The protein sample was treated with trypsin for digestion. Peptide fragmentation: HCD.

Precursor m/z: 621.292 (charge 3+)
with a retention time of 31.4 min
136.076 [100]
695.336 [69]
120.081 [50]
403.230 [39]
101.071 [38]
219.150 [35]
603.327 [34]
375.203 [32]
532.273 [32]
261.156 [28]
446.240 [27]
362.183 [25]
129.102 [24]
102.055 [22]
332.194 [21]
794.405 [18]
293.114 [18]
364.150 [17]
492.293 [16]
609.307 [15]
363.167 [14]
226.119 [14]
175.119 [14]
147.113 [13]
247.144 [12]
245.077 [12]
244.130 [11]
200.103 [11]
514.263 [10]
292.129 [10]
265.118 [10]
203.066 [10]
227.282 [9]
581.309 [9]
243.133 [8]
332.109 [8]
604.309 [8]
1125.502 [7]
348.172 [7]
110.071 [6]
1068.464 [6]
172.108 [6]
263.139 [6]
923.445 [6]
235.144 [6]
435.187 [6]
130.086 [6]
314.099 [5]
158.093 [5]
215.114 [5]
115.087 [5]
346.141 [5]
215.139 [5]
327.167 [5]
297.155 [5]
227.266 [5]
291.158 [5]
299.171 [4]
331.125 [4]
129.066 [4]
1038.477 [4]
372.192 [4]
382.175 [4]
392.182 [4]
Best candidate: FVQAYQSDEVYEAANK, 99%
Calculated mass: 1860.8530 Da
Matched intensity: 81%
Bond coverage: 14 of 15
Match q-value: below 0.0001
Precursor neutral mass: 1860.854 Da
Identified fragments: 101.071 immonium Q, 102.055 immonium E, 120.081 immonium F, 129.102 y1-H2O+, 130.086 y1-NH3+, 136.076 immonium Y, 147.113 y1+, 172.108 QA-CO internal, 200.103 QA internal, 203.066 SD internal, 219.150 a2+, 235.144 VY-CO internal, 244.130 y2-NH3+, 245.077 DE internal, 247.144 b2+, 261.156 y2+, 263.139 VY internal, 265.118 YE-CO internal, 292.129 YQ internal, 293.114 YE internal, 299.171 VQA internal, 314.099 SDE-H2O internal, 331.125 QSD internal, 332.109 SDE internal, 332.194 y3+, 346.141 YEA-H2O internal, 348.172 y6++, 363.167 QAY internal, 364.150 YEA internal, 375.203 b3+, 392.182 EVY internal, 403.230 y4+, 435.187 YEAA internal, 446.240 b4+, 514.263 y5-H2O+, 532.273 y5+, 581.309 a5+, 609.307 b5+, 695.336 y6+, 794.405 y7+, 923.445 y8+, 1038.477 y9+, 1068.464 b9+, 1125.502 y10+